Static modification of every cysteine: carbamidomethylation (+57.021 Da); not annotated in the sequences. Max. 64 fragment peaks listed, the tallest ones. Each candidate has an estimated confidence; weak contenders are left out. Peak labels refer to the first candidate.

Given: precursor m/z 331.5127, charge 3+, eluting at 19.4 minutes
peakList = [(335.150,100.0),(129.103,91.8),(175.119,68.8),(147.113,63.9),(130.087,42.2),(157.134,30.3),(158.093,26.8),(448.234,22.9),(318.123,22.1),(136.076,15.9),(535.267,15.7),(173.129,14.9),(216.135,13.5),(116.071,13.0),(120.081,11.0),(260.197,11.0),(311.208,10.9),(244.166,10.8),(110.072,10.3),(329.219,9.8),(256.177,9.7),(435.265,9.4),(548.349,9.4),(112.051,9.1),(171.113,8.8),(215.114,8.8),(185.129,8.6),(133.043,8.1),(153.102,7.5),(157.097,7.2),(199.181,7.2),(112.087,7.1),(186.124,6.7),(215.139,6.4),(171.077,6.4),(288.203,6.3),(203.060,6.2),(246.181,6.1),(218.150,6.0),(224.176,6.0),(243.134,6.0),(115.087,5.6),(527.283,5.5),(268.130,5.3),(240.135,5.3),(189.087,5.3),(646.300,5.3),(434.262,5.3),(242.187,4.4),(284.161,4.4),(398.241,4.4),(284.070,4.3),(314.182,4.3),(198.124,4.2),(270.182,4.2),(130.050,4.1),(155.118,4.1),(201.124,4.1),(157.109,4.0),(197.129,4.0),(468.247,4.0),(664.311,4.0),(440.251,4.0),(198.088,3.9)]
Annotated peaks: 175.12 -> y1+; 335.15 -> y2+; 448.23 -> y3+; 535.27 -> y4+; 664.31 -> y5+; 216.14 -> b2+; 329.22 -> b3+; 157.11 -> y1-H2O+; 158.09 -> y1-NH3+; 318.12 -> y2-NH3+; 646.30 -> y5-H2O+; 198.12 -> b2-H2O+; 311.21 -> b3-H2O+; 440.25 -> b4-H2O+; 527.28 -> b5-H2O+; 112.09 -> immonium R-NH3; 133.04 -> immonium C(cam)
First choice: SKLESLCR (0.99)
PTMs: only the fixed ones; Chemical formula: C40H73N13O14S; Monoisotopic mass: 991.5121 Da; Precursor mass error: +4.2 ppm; Matched intensity: 38%; Neutral mass: 991.516 Da

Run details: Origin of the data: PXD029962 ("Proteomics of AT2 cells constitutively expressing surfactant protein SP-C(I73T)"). The material is from Mus musculus. Conditions of this sample: strain: C57BL/6J; material: isolated lung alveolar type 2 cells; genotype: Sftpc I73T knock-in with Emc3 deletion in AT2 cells (I73T/CreERT;Emc3 flox/flox). The protease used was trypsin. How were the spectra acquired? On Q Exactive HF, using HCD.